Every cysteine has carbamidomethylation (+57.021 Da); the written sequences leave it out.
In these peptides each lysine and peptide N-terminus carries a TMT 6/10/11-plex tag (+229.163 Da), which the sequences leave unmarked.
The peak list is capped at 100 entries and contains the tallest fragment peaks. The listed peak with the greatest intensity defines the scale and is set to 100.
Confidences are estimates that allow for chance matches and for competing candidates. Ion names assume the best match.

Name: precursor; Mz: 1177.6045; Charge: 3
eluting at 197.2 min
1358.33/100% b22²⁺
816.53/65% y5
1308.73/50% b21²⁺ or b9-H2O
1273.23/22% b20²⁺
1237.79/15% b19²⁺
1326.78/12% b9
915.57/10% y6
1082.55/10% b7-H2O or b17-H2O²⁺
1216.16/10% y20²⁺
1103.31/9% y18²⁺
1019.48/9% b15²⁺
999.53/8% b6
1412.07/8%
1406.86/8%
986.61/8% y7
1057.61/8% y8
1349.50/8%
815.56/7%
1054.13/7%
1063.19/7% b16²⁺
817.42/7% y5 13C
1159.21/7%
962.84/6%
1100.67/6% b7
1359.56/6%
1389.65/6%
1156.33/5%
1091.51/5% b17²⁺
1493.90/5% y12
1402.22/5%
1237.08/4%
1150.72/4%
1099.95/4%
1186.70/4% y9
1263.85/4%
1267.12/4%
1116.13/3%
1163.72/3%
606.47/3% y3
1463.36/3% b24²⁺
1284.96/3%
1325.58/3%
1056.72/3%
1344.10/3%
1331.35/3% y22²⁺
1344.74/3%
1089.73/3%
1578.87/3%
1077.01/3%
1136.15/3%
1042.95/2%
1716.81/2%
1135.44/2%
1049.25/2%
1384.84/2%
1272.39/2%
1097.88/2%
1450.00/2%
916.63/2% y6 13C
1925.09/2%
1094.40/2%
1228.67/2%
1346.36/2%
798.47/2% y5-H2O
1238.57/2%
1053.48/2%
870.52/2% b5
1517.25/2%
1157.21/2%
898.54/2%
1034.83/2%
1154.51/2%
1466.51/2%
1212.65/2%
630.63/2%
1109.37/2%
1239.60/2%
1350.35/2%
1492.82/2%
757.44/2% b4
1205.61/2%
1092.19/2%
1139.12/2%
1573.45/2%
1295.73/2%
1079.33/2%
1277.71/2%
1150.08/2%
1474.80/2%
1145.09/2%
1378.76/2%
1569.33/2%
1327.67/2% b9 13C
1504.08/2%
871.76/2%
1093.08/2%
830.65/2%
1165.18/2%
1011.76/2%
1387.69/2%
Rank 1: YQHVIETPEPGEWELSGYEAAVPITEK (0.99)
Formula: C156[13C]8H246N34[15N]2O50 | Calculated monoisotopic mass: 3529.8023 Da | Precursor error: -3.0 ppm | Bonds covered: 14 of 26 | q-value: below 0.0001 | Residues the ladder does not order: Y1-V4, P8-E9, P10-L15, P23-I24, T25-K27

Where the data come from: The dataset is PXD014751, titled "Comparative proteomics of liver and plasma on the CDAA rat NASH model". Origin (species): Rattus norvegicus. Recorded for this sample: strain: Han Wistar (RjHan:WI); time: 12 weeks on diet; diet: CDAA and CSAA animals mixed in one TMT plex. The peptides result from digestion with trypsin. Fragmentation was carried out by CID, with Orbitrap Fusion Lumos as the instrument. MS2 resolution: low (0.5 m/z tolerance).